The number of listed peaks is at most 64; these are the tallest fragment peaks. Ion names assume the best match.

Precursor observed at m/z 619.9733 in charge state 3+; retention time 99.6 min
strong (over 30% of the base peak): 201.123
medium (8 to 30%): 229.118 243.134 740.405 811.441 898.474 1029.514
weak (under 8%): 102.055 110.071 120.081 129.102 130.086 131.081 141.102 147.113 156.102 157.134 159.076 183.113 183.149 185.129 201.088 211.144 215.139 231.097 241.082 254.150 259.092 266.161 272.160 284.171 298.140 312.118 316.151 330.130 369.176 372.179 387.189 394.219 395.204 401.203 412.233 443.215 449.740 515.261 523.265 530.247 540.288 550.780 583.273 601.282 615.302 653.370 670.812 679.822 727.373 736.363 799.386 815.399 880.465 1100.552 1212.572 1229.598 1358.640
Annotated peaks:
ion	m/z
y1	147.113
y2	284.171
y3	412.233
y4	540.288
y5	653.370
y6	740.405
y7	811.441
y8	898.474
y8(2+)	449.740
y9	1029.514
y9(2+)	515.261
y10	1100.552
y10(2+)	550.780
y11	1229.598
y11(2+)	615.302
y12	1358.640
y12(2+)	679.822
y13(2+)	736.363
y15(2+)	815.399
b2	229.118
b3	316.151
b4	387.189
y1-H2O	129.102
y1-NH3	130.086
y2-H2O	266.161
y3-H2O	394.219
y3-NH3	395.204
y4-NH3	523.265
y8-H2O	880.465
y11-NH3	1212.572
y12-H2O(2+)	670.812
b3-H2O	298.140
b4-H2O	369.176
a2	201.123
int(SA-CO)	131.081
int(AI-CO)	157.134
int(SA)	159.076
int(AI)	185.129
int(EA)	201.088
int(IE-CO)	215.139
int(EE-CO)	231.097
int(EE-H2O)	241.082
int(IE)	243.134
int(ISA-H2O)	254.150
int(EE)	259.092
int(ISA)	272.160
int(EEA-H2O)	312.118
int(EEA)	330.130
int(IEE)	372.179
int(SAIE)	401.203
int(AIEE)	443.215
Imm-E	102.055
Imm-H	110.071
Shortlist: {"DISAIEEAMSASLQQHK": "99%"}
Modified residues: none
Molecular formula: C77H128N22O29S
Calculated mass: 1856.8938 Da
Bonds covered: 15 of 16
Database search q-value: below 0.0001
Protein match: Exocyst complex component 4 (EXOC4, Q96A65)
Species: Homo sapiens

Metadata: Species in the dataset: Homo sapiens and Mus musculus. Recorded for this sample: material: pancreatic islets. Protease used: trypsin. MS2 spectra: HCD, acquired on Q Exactive.